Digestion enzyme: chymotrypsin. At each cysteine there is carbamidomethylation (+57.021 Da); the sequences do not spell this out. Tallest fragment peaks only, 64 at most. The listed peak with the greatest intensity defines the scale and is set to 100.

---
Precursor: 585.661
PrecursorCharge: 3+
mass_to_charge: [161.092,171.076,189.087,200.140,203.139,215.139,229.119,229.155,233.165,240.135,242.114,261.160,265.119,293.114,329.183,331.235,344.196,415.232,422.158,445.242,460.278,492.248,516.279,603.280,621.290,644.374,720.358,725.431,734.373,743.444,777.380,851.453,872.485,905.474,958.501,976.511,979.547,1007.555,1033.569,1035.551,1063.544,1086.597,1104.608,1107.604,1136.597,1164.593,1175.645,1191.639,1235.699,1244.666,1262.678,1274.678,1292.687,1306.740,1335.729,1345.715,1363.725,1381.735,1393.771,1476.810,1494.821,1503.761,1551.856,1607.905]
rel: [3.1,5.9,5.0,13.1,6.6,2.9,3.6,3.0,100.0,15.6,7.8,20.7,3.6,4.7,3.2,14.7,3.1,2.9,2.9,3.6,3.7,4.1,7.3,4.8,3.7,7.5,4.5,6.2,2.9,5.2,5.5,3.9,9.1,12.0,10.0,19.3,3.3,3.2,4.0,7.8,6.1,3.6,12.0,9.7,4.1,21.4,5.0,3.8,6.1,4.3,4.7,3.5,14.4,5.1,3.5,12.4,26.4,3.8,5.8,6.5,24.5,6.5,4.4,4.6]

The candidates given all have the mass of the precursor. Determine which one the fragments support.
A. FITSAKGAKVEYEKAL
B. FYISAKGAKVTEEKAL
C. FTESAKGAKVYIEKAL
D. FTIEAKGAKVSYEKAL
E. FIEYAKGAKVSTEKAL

It is A, FITSAKGAKVEYEKAL. Number of matched b and y ions: 12 for A, 4 for B, 4 for C, 5 for D and 7 for E.

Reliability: 0.99
Assignments: 161.092 internal TS-CO; 171.076 internal TS-H2O; 189.087 internal TS; 200.140 internal AK; 203.139 y(2); 215.139 internal IT; 229.119 internal VE; 233.165 a(2); 261.160 b(2); 265.119 internal EY-CO; 293.114 internal EY; 329.183 internal EKA; 331.235 y(3); 344.196 b(3)-H2O; 422.158 internal EYE; 460.278 y(4); 492.248 internal YEKA; 734.373 y(6)-H2O; 851.453 y(7); 979.547 y(8); 1107.604 y(10); 1235.699 y(11); 1306.740 y(12); 1393.771 y(13); 1476.810 y(14)-H2O; 1494.821 y(14); 1607.905 y(15)